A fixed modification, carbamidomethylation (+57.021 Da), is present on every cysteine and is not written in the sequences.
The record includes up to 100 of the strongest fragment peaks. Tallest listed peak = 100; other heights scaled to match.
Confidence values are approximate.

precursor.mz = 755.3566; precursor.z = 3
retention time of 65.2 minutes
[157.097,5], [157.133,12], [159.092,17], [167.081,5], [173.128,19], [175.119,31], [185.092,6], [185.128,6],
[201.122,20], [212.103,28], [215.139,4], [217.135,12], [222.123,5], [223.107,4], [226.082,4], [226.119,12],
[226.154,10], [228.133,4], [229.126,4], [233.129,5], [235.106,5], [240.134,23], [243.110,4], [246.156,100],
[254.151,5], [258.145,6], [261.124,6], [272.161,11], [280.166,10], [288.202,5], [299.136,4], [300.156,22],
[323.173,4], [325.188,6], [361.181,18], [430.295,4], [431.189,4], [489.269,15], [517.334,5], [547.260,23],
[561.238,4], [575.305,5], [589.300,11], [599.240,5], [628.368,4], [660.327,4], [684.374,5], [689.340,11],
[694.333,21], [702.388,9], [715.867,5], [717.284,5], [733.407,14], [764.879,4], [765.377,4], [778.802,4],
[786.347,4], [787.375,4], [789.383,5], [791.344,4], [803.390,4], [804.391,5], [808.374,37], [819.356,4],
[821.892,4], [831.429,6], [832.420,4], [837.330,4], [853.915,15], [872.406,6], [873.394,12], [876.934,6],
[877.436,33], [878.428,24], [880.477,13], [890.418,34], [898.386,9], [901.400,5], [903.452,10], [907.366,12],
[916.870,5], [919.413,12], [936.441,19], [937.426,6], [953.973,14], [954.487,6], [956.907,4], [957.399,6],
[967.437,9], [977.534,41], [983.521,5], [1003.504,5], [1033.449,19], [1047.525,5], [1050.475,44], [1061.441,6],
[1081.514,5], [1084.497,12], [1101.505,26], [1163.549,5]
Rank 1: KPYWNNSPNINQNFWDAR (almost certain, 99%)
Calculated mass: 2263.0559 Da
Precursor mass error: -3.5 ppm
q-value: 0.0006
Taxon: Dreissena polymorpha
Stretches of unproven order: K1-P2, Y3-W4, P8-N9
Peak identities: 157.097 -> SP-28 internal | 159.092 -> imm W | 167.081 -> SP-18 internal | 175.119 -> y1 | 185.092 -> SP internal | 212.103 -> PN internal | 226.154 -> b2 | 228.133 -> NI internal | 229.126 -> y2-17 | 233.129 -> PY-28 internal | 243.110 -> NQ internal | 246.156 -> y2 | 261.124 -> PY internal | 299.136 -> NSP internal | 325.188 -> PNI internal | 361.181 -> y3 | 547.260 -> y4 | 575.305 -> b4 | 689.340 -> b5 | 694.333 -> y5 | 786.347 -> b6-17 | 791.344 -> y6-17 | 803.390 -> b6 | 808.374 -> y6 | 872.406 -> b7-18 | 873.394 -> b7-17 | 890.418 -> b7 | 919.413 -> y7-17 | 936.441 -> y7 | 1033.449 -> y8-17 | 1050.475 -> y8 | 1084.497 -> b9-17 | 1101.505 -> b9 | 1163.549 -> y9

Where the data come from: Species: Dreissena polymorpha. Proteolysis: trypsin. Instrument: Q Exactive HF.